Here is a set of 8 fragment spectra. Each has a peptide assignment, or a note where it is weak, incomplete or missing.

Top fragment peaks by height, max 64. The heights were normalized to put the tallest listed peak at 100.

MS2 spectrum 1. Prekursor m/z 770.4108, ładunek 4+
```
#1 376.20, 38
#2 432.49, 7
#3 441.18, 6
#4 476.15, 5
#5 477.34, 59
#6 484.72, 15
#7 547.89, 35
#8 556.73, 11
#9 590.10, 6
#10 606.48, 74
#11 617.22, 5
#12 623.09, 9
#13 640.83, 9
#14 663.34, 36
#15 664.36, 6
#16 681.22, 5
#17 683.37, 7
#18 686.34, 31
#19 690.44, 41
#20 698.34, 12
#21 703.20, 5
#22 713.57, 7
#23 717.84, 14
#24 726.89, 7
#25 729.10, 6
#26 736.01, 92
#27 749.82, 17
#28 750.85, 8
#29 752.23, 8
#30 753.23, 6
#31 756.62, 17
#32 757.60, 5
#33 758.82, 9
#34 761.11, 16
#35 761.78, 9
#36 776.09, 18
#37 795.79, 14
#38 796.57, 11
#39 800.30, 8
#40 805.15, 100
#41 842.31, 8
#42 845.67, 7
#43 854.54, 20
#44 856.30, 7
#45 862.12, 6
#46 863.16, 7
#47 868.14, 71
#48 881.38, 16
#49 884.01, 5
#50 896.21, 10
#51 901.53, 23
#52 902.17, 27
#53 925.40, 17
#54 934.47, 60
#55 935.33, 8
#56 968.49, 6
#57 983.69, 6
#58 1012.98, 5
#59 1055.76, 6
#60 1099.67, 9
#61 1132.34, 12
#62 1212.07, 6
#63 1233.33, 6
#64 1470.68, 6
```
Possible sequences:
* [TMT6plex]-PLLQSLSSGVC[Carbamidomethyl]VPSC[Carbamidomethyl]ITNC[Carbamidomethyl]LWTK[TMT6plex]: 0.99
Calculated mass: 3077.6118 Da
Share of listed intensity explained: 55%
From protein: Alpha-adducin (Add1, F8WGR0)
Residues whose order the peaks leave open: P1-Q4, S5-L6, S8-G9, S14-L20
Labelled peaks: 376.20 (y1+) | 477.34 (y2+) | 484.72 (b7++) | 556.73 (b9++) | 606.48 (b10++) | 663.34 (y3+) | 681.22 (b4+) | 686.34 (b11++) | 726.89 (b12-H2O++) | 736.01 (b12++) | 756.62 (y10++) | 795.79 (y11-H2O++) | 805.15 (y11++) | 854.54 (y12++) | 881.38 (b6+) | 925.40 (y13-H2O++) | 934.47 (y13++) | 968.49 (b7+) | 1099.67 (y17++) | 1470.68 (b12+)

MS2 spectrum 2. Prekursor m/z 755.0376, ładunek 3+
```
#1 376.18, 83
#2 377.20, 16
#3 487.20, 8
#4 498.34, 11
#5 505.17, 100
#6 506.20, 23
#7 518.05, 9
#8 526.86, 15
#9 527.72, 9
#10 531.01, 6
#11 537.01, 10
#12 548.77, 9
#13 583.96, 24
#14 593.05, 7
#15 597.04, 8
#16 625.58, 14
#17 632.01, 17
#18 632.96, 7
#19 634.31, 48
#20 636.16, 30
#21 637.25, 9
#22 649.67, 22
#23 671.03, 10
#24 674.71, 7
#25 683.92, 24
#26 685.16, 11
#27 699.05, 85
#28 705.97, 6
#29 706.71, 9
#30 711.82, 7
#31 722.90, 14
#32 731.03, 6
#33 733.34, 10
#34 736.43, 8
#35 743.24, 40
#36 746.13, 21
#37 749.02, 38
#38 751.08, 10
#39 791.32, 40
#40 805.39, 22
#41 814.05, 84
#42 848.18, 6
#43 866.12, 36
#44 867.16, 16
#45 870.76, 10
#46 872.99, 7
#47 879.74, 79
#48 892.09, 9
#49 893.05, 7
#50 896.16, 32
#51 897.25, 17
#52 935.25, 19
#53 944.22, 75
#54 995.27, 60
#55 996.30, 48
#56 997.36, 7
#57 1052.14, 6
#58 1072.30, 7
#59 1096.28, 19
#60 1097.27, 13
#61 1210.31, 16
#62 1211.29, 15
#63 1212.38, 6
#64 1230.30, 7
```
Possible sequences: none found

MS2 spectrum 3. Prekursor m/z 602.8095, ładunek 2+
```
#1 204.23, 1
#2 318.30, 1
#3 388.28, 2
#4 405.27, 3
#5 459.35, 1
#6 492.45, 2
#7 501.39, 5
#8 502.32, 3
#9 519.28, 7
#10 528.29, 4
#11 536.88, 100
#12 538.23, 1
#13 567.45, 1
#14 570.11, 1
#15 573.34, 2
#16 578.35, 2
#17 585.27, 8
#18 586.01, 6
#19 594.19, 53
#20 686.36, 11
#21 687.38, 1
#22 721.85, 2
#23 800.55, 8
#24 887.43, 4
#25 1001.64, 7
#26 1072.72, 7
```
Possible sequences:
* [TMT6plex]-TQNINSNAN: 0.99
Calculated mass: 1203.6047 Da
Share of listed intensity explained: 46%
From protein: Cytoskeleton-associated protein 5 (Ckap5, A2AGT5)
Termini: one end was not made by the enzyme
Residues whose order the peaks leave open: T1-Q2, N3-I4
Labelled peaks: 204.23 (y2+) | 318.30 (y3+) | 388.28 (y4-NH3+) | 405.27 (y4+) | 459.35 (b2+) | 501.39 (y5-H2O+) | 519.28 (y5+) | 594.19 (parent-H2O++) | 686.36 (b4+) | 687.38 (b4+ M+1) | 800.55 (b5+) | 887.43 (b6+) | 1001.64 (b7+) | 1072.72 (b8+)

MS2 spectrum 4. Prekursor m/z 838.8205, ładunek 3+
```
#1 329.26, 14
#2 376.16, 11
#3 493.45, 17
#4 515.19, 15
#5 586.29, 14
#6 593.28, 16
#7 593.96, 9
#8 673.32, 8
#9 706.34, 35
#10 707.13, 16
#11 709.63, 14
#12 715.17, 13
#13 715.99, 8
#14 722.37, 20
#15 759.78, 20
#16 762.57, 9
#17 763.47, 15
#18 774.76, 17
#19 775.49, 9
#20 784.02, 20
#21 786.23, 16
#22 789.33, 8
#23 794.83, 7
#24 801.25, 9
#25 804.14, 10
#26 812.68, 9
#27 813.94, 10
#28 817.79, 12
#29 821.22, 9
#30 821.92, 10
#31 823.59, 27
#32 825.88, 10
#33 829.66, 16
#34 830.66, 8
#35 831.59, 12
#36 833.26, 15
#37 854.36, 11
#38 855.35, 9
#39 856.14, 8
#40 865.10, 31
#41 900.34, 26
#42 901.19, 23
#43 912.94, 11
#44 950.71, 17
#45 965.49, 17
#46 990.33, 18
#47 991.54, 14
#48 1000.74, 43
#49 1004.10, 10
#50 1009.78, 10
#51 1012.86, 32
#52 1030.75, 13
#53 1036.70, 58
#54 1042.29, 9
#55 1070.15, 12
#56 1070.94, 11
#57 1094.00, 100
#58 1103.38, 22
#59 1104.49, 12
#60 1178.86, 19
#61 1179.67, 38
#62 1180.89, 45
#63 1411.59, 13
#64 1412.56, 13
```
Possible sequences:
* [TMT6plex]-VWAEAGFLPEAELLNLRK[TMT6plex]: 0.99
Calculated mass: 2513.4412 Da
Share of listed intensity explained: 41%
From protein: Transketolase (Tkt, P40142)
Termini: one end was not made by the enzyme
Residues whose order the peaks leave open: G6-F7, P9-E10, A11-E12, L14-R17
Labelled peaks: 329.26 (b1+) | 376.16 (y1+) | 493.45 (y6++) | 515.19 (b2+) | 586.29 (b3+) | 593.28 (y8++) | 706.34 (y10++) | 715.17 (b4+) | 786.23 (b5+) | 821.92 (b13++) | 854.36 (y5-H2O+) | 865.10 (y13++) | 900.34 (y14++) | 990.33 (b7+) | 1000.74 (y16++) | 1070.15 (b17++) | 1094.00 (y17++) | 1103.38 (b8+) | 1104.49 (b8+ M+1) | 1411.59 (y10+) | 1412.56 (y10+ M+1)

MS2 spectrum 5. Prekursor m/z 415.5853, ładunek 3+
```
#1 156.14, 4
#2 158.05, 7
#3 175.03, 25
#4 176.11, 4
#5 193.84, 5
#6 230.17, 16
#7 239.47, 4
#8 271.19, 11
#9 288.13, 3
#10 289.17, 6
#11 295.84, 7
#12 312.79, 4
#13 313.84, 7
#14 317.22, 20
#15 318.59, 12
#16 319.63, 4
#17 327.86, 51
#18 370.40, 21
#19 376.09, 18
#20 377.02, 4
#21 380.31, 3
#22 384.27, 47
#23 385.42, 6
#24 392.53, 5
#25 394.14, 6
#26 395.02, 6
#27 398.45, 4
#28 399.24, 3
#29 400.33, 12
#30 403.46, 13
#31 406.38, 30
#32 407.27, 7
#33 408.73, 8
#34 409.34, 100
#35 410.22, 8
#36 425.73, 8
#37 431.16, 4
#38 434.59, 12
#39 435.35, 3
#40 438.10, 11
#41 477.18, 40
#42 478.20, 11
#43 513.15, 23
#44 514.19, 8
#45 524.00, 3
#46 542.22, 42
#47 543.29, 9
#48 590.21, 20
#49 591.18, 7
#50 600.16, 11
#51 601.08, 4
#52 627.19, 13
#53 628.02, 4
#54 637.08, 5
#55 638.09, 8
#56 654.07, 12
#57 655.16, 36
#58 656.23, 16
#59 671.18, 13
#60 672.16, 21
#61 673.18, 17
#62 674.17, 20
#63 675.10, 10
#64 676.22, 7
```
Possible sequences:
* [TMT6plex]-AHSEITK[TMT6plex] at M+1: 0.70
Labelled peaks: 318.59 (b4-H2O++) | 327.86 (b4++) | 376.09 (y1+) | 377.02 (y1+ M+1) | 384.27 (b5++) | 403.46 (y5++) | 409.34 (parent-H2O+++) | 425.73 (b6-H2O++) | 434.59 (b6++) | 438.10 (b2+) | 477.18 (y2+) | 478.20 (y2+ M+1) | 590.21 (y3+) | 591.18 (y3+ M+1) | 654.07 (b4+)

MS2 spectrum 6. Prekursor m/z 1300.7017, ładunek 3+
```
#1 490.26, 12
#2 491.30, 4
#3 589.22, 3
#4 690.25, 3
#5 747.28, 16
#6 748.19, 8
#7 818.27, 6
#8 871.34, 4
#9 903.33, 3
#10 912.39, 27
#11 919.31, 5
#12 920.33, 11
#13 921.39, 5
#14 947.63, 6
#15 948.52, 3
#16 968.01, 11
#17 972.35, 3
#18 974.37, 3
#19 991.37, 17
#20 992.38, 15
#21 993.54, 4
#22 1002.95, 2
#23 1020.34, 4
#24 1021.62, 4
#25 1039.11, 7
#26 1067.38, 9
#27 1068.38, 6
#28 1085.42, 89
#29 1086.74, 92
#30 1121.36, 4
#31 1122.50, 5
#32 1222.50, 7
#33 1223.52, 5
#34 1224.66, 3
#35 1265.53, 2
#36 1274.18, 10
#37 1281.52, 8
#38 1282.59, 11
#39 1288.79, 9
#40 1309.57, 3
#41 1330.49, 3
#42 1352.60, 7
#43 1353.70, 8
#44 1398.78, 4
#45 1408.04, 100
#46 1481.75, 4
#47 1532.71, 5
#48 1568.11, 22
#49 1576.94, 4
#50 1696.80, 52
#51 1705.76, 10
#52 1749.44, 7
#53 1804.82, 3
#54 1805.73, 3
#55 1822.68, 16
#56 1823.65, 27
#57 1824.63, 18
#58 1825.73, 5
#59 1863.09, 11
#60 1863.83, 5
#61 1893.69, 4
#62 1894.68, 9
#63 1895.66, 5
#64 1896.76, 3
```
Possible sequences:
* [TMT6plex]-DSAPTAVTIPVAPTVVN[Deamidated]AAAPSTTTLTTTTAGTVSEVR at M+1: 0.90
Calculated mass: 3898.0626 Da
Share of listed intensity explained: 63%
From protein: Protein phosphatase 1 regulatory subunit 12A (Ppp1r12a, Q9DBR7)
Residues whose order the peaks leave open: D1-V7, P10-V11, P13-N17, P21-T25, S35-V37
Labelled peaks: 490.26 (y4+) | 491.30 (y4+ M+1) | 589.22 (y5+) | 690.25 (y6+) | 747.28 (y7+) | 748.19 (y7+ M+1) | 818.27 (y8+) | 871.34 (b7+) | 912.39 (y18++) | 919.31 (y9+) | 947.63 (y19++) | 968.01 (b18++) | 972.35 (b8+) | 1020.34 (y10+) | 1039.11 (b20++) | 1085.42 (b9+) | 1121.36 (y11+) | 1222.50 (y12+) | 1223.52 (y12+ M+1) | 1274.18 (y26++) | 1281.52 (b11+) | 1282.59 (b25++) | 1309.57 (y27++) | 1352.60 (b12+) | 1398.78 (y29-H2O++) | 1408.04 (y29++) | 1481.75 (b29-H2O++) | 1568.11 (b31-H2O++ or b31-NH3++) | 1576.94 (b31++) | 1696.80 (b34-H2O++) | 1705.76 (b34++) | 1822.68 (y18+) | 1863.09 (b37++) | 1863.83 (b17+) | 1893.69 (y19+)

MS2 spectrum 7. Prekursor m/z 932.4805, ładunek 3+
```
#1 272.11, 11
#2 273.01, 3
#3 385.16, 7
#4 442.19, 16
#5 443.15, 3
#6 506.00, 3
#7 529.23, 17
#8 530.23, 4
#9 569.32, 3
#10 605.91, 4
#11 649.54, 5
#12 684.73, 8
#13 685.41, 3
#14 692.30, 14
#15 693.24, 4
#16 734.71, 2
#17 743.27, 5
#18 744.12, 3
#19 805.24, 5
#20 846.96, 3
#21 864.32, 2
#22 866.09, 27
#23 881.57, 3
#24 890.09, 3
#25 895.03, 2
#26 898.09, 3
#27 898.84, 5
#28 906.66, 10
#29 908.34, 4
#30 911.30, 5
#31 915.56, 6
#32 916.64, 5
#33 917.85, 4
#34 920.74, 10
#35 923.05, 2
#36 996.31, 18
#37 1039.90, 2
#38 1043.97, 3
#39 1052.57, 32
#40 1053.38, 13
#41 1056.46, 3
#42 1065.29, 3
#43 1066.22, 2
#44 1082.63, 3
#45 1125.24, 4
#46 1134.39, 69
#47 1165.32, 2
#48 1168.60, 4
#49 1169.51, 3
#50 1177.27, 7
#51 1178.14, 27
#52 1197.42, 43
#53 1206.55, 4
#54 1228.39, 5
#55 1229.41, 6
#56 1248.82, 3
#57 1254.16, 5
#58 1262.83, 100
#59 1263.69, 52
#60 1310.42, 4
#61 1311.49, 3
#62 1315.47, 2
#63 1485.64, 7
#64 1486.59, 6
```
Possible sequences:
* [TMT6plex]-LLLN[Deamidated]GWETASAVNMMELYSGLPR: 0.95
Calculated mass: 2794.4237 Da
Share of listed intensity explained: 60%
From protein: Leucine carboxyl methyltransferase 1 (Lcmt1, A2RTH5)
Residues whose order the peaks leave open: L1-L3, N4-V12, N13-M14, M15-E16, P22-R23
Labelled peaks: 272.11 (y2+) | 385.16 (y3+) | 442.19 (y4+) | 443.15 (y4+ M+1) | 529.23 (y5+) | 530.23 (y5+ M+1) | 569.32 (b3+) | 684.73 (b11-H2O++) | 692.30 (y6+) | 693.24 (y6+ M+1) | 866.09 (b14++) | 996.31 (b16++) | 1052.57 (b17++) | 1134.39 (b18++) | 1168.60 (b19-H2O++) | 1197.42 (b20-H2O++) | 1262.83 (b21++) | 1485.64 (b12+) | 1486.59 (b12+ M+1)

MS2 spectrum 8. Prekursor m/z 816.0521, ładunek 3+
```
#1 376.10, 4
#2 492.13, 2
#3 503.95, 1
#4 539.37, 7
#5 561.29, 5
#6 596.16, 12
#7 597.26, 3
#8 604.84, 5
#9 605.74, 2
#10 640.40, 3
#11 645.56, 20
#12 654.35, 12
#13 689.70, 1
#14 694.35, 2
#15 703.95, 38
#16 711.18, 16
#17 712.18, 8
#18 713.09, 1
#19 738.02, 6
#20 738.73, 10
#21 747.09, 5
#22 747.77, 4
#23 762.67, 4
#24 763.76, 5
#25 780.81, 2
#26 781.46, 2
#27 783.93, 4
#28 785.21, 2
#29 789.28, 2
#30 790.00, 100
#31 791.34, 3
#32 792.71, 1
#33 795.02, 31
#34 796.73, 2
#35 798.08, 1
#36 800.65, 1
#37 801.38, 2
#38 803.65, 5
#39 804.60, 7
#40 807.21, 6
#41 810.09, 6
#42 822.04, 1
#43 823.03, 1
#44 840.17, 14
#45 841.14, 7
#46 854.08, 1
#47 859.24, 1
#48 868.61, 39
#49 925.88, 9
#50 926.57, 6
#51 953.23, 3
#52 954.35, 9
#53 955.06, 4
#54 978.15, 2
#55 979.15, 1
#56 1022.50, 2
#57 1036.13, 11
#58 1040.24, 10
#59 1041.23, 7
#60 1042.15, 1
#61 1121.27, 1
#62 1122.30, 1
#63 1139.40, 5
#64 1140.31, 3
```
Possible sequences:
* [TMT6plex]-FDGC[Carbamidomethyl]HC[Carbamidomethyl]DSVVSLEN[Deamidated]GYK[TMT6plex]: 0.98
Calculated mass: 2445.1346 Da
Share of listed intensity explained: 59%
From protein: Alpha-galactosidase A (Gla, P51569)
Residues whose order the peaks leave open: F1-S8
Labelled peaks: 376.10 (y1+) | 596.16 (y3+) | 597.26 (y3+ M+1) | 604.84 (b8++) | 645.56 (b9-H2O++ or b9-NH3++) | 654.35 (b9++ or y10-H2O++) | 703.95 (b10++) | 711.18 (y4+) | 712.18 (y4+ M+1) | 738.73 (b11-H2O++ or b11-NH3++) | 747.09 (b11++) | 795.02 (b12-H2O++) | 803.65 (b12++) | 810.09 (parent-H2O+++) | 840.17 (y5+) | 841.14 (y5+ M+1) | 868.61 (b13++) | 925.88 (b14++) | 953.23 (y6+) | 954.35 (b15++) | 1036.13 (b16++) | 1040.24 (y7+) | 1041.23 (y7+ M+1) | 1139.40 (y8+) | 1140.31 (y8+ M+1)

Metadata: Taxonomy: Mus musculus. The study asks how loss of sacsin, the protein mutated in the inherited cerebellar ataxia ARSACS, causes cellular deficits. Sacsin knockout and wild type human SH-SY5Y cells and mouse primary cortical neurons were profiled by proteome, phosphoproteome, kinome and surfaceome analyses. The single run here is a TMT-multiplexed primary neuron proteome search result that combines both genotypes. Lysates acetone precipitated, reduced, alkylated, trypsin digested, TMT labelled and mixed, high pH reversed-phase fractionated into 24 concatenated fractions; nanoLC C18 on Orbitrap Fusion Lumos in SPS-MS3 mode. The enzyme used for digestion was trypsin. Fragmentation was done with CID. The fragment scans are low resolution (about ±0.5 m/z).